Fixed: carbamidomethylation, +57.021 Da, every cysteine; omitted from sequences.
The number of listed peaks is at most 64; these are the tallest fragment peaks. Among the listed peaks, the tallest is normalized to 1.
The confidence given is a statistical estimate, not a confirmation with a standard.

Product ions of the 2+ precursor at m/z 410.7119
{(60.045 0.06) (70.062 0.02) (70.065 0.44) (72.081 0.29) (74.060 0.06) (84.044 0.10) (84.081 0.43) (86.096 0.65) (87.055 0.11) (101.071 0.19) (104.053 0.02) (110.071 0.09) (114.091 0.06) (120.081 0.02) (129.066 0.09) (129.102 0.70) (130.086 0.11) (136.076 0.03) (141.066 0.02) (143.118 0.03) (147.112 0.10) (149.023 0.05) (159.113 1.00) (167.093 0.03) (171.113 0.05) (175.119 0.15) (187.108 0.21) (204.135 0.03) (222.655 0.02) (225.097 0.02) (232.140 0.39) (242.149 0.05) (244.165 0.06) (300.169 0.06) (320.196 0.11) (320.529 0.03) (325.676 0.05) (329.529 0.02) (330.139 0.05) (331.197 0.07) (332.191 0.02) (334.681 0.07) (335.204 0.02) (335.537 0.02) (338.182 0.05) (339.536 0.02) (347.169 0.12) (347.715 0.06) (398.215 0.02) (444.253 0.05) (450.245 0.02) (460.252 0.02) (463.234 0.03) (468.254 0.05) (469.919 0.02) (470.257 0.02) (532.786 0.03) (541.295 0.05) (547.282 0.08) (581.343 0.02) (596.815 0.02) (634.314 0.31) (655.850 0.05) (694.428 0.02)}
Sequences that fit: {"SVSSLN[+0.9840]GR": "near certain"}
Elemental formula: C32H57N11O14 | Precursor mass error: +0.7 ppm | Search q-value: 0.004 | Residues whose order the peaks leave open: S1-V2
Ion assignments: 60.045: a1; 72.081: imm V; 86.096: imm L/I; 159.113: a2; 175.119: y1; 187.108: b2; 232.140: y2; 330.139: y3-NH3; 347.169: y3; 460.252: y4; 547.282: y5; 634.314: y6

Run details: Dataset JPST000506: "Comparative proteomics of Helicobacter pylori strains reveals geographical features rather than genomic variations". The study profiles the whole proteomes of 7 Helicobacter pylori strains by LC-MS/MS. It searches the data against a non-redundant tryptic peptide database built from 52 sequenced H. pylori genomes, so that strains without a sequenced genome can also be analysed. Strains are clustered by proteome profile and compared with genome-based clustering, and phosphorylation sites are identified. Conditions of this sample: organism: Helicobacter pylori. Digestion of the proteins employed trypsin.